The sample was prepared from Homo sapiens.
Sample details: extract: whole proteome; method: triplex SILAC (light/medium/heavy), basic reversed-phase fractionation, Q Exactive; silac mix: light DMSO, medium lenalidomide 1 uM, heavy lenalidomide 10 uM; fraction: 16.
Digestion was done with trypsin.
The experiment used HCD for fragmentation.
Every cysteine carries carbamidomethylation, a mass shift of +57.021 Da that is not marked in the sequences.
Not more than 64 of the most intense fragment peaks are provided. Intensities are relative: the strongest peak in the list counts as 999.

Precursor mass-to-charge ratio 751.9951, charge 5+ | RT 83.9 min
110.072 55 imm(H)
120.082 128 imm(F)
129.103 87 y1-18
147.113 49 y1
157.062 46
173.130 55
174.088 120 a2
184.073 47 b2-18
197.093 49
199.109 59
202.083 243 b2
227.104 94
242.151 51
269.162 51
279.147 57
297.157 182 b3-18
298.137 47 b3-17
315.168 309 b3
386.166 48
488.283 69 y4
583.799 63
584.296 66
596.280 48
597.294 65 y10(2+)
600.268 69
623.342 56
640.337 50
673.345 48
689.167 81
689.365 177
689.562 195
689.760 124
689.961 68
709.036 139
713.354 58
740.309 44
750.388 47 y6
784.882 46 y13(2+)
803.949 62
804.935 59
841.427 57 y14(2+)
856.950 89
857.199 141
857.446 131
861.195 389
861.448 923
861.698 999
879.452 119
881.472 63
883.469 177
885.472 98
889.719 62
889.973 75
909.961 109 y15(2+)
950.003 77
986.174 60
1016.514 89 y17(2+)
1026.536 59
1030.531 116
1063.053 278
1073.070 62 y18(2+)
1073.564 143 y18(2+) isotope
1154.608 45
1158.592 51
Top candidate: NSLPELSRVEANSTLLNVHIVFEGEKEFDQNVK
How sure: fairly high, 90%
Competing matches: none
Elemental formula: C165H263N45O55; Calculated monoisotopic mass: 3754.9166 Da; Cleavages seen: 11 of 32; Protein: Cysteine and histidine-rich domain-containing protein 1 (CHORDC1, Q9UHD1); Position in protein: 249-281; Taxon: Homo sapiens; Measured neutral mass: 3754.939 Da; Order not fixed by the main ion series: N1-S2, P4-L15, N17-V18, V21-E23, G24-E27, F28-D29, Q30-V32